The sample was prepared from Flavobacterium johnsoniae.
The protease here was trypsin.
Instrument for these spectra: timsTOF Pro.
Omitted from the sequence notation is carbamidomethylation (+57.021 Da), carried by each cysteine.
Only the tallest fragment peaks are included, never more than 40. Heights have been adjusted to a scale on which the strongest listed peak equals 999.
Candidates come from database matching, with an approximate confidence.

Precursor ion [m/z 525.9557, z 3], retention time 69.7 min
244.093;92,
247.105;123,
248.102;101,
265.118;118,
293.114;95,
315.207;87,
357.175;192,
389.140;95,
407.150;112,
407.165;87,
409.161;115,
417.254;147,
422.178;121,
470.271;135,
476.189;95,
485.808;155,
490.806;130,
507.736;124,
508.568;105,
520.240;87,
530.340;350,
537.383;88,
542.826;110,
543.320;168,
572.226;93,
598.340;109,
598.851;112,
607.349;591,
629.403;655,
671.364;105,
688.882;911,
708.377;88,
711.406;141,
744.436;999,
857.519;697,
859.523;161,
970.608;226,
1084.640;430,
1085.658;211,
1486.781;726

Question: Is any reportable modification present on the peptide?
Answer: None.

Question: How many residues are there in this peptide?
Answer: 13 residues.

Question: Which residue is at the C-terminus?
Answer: Arginine (R).

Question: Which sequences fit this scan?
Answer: AQYENLLDVLNKR
Confidence in the match: secure

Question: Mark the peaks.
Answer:
mz,ion
244.09,int EN
265.12,int YE-CO
293.11,int YE
315.21,y5^2+
357.18,int ENL
417.25,y3
485.81,y8^2+
520.24,int YENL
530.34,y4
542.83,y9^2+
598.34,y10-H2O^2+
607.35,y10^2+
629.40,y5
688.88,y11^2+
744.44,y6
857.52,y7
970.61,y8
1084.64,y9
1486.78,y12-H2O

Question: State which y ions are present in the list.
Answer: y3, y4, y5, y6, y7, y8, y9, y10 and y11.

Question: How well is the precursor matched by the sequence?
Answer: The deviation from the calculated m/z of 525.9545 is +2.3 ppm.

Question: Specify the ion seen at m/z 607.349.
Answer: What appears at m/z 607.349 is y10^2+, namely the last 10 residues (ENLLDVLNKR), charge 2+.

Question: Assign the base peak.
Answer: Peak at m/z 744.436, assigned y6: the last 6 residues (DVLNKR), charge 1+.